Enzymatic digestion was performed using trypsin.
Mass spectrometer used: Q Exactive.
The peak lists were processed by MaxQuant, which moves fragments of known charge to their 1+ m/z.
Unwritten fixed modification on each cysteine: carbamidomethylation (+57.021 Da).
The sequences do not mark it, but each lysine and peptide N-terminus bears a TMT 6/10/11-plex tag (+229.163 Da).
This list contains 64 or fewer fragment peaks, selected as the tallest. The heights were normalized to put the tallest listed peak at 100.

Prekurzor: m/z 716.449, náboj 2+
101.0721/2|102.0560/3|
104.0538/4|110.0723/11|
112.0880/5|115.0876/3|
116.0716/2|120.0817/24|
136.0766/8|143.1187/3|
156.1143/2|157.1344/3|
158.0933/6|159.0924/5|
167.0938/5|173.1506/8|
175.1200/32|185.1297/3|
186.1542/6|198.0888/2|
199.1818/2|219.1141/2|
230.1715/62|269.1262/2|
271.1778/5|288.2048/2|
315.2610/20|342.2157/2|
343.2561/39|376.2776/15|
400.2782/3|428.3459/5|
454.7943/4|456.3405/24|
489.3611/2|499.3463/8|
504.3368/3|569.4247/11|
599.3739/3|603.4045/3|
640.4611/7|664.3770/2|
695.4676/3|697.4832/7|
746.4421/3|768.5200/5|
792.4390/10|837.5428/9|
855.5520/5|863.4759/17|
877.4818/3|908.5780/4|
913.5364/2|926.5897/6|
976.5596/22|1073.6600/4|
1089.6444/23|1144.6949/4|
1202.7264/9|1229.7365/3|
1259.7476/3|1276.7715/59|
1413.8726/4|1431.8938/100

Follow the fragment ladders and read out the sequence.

Precursor m/z = 716.449, charge = 2+, neutral mass = 1430.883 Da.

In the y series, reading runs from the C-terminus and begins at water plus a proton (19.018):
y1 175.1200: +156.1022 = R
y2 288.2048: +113.0848 = L/I
y ion 664.3770: +376.1722 = a gap that this step does not resolve
y ion 792.4390: +128.0620 = tentatively Q, or A + G, order unknown
y ion 863.4759: +71.0369 = A
y ion 976.5596: +113.0837 = L/I
y ion 1089.6444: +113.0848 = L/I
Interval from the last y ion to the full peptide (MH+): 342.25 = L/I with the terminal +229.16

With a proton (1.007) as the starting point, the b ladder from the N-terminus reads:
b1 343.2561: +342.2488 = L/I with the terminal +229.16
b2 456.3405: +113.0844 = L/I
b3 569.4247: +113.0842 = L/I
b4 640.4611: +71.0364 = A
b5 697.4832: +57.0221 = G
b6 768.5200: +71.0368 = A
b7 855.5520: +87.0320 = S
b8 926.5897: +71.0377 = A
b9 1073.6600: +147.0703 = F
b10 1144.6949: +71.0349 = A
Whole peptide (MH+, less water) minus the last b ion: 269.19 = tentatively L/I + R, order unknown

The matching peptide is LIIAGASAFALR; 1430.881 Da is its calculated mass. The ladders do not distinguish L from I.

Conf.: firm, 99%
Matched peaks: 112.0880 (imm. R-NH3), 120.0817 (imm. F), 157.1344 (IA-CO internal), 158.0933 (y1-NH3), 175.1200 (y1), 185.1297 (IA internal), 219.1141 (AF internal), 230.1715 (tag ion), 271.1778 (y2-NH3), 288.2048 (y2), 315.2610 (a1), 342.2157 (y3-NH3), 343.2561 (b1), 428.3459 (a2), 456.3405 (b2), 569.4247 (b3), 640.4611 (b4), 664.3770 (y6), 697.4832 (b5), 768.5200 (b6), 792.4390 (y8), 837.5428 (b7-H2O), 855.5520 (b7), 863.4759 (y9), 908.5780 (b8-H2O), 926.5897 (b8), 976.5596 (y10), 1073.6600 (b9), 1089.6444 (y11), 1144.6949 (b10), 1431.8938 (prec)